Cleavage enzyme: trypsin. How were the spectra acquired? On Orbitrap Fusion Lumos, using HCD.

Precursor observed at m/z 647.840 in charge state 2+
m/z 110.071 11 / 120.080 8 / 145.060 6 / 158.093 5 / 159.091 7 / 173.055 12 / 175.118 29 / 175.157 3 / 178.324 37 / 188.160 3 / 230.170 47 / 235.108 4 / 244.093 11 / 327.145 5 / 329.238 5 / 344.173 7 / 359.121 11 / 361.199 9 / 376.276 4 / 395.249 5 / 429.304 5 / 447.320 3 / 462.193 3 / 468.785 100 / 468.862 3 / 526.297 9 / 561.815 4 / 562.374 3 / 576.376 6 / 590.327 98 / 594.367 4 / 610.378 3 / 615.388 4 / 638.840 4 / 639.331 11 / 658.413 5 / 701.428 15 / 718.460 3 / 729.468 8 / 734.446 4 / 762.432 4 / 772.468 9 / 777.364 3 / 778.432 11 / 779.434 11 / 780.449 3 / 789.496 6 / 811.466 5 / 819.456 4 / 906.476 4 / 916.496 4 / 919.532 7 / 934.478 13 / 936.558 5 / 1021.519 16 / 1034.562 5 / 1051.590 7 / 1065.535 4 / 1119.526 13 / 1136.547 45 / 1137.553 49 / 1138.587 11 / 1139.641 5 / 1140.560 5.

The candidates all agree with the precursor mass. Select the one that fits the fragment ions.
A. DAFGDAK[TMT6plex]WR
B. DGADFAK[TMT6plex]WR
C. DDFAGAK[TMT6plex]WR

Answer: B
b and y ions that find a matching peak: 7 for A, 15 for B and 7 for C.

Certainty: 99%
Assigned peaks: [(175.118, "y1"), (361.199, "y2"), (718.460, "y3"), (789.496, "y4"), (395.249, "y4 2+"), (936.558, "y5"), (468.785, "y5 2+"), (1051.590, "y6"), (526.297, "y6 2+"), (561.815, "y7 2+"), (590.327, "y8 2+"), (173.055, "b2"), (244.093, "b3"), (359.121, "b4"), (934.478, "b7"), (158.093, "y1-NH3"), (344.173, "y2-NH3"), (701.428, "y3-NH3"), (772.468, "y4-NH3"), (919.532, "y5-NH3"), (1034.562, "y6-NH3"), (145.060, "a2"), (638.840, "prec-H2O 2+"), (639.331, "prec-NH3 2+"), (429.304, "internal-AK[TMT6plex]"), (120.080, "imm(F)"), (159.091, "imm(W)"), (230.170, "whole tag")]